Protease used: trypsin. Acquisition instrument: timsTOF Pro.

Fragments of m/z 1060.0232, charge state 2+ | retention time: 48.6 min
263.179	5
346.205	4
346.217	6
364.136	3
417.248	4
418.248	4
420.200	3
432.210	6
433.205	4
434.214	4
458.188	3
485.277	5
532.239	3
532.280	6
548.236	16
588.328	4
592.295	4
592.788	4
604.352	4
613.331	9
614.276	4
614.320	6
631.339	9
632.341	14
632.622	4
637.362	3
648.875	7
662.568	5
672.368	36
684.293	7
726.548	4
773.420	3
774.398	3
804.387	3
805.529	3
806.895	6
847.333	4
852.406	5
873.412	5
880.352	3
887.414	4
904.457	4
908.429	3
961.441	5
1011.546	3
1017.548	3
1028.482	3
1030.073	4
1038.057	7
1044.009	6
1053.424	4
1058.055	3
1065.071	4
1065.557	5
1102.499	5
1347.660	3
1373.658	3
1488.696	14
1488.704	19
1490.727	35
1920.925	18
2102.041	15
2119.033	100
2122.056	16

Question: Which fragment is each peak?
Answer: 2119.033 = parent; 672.368 = y6; 1920.925 = y18; 1488.696 = y14; 631.339 = b6; 613.331 = b6-H2O; 532.280 = b5; 346.217 = b3; 1102.499 = b11; 904.457 = y8; 433.205 = int(VFAD); 887.414 = y17++; 417.248 = b4; 1017.548 = y9; 773.420 = y7; 1373.658 = y13

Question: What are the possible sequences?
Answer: VVFADVDPDSGLMTPDTLAR
Estimated confidence: firm

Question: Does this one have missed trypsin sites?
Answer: None were missed.